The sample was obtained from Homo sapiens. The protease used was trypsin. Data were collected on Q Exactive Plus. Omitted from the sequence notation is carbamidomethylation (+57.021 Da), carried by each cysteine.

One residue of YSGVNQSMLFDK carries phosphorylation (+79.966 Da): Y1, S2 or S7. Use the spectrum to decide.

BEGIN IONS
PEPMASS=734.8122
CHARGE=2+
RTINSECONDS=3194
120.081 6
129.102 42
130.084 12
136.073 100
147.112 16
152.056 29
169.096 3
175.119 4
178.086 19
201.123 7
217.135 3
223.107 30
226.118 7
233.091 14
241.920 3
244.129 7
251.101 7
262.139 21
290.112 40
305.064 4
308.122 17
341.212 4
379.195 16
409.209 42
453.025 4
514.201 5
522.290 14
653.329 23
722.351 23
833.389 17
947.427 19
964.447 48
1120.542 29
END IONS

A fit to b2 at 251.101 and b3 at 308.122 is obtained with S7 and not with S2. There is a fit between b2 at 251.101 and b3 at 308.122 and S7, and none between b2 at 251.101 and b3 at 308.122 and Y1. The modified site is S7, giving YSGVNQS(ph)MLFDK.

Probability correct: 0.99
Assigned peaks: 120.08 -> imm. F, 129.10 -> y1-H2O, 130.08 -> y1-NH3, 136.07 -> imm. Y, 147.11 -> y1, 223.11 -> a2, 233.09 -> b2-H2O, 244.13 -> y2-H2O, 251.10 -> b2, 262.14 -> y2, 290.11 -> b3-H2O, 308.12 -> b3, 409.21 -> y3, 522.29 -> y4, 653.33 -> y5, 722.35 -> y6-H3PO4, 964.45 -> y8-H3PO4, 1120.54 -> y10-H3PO4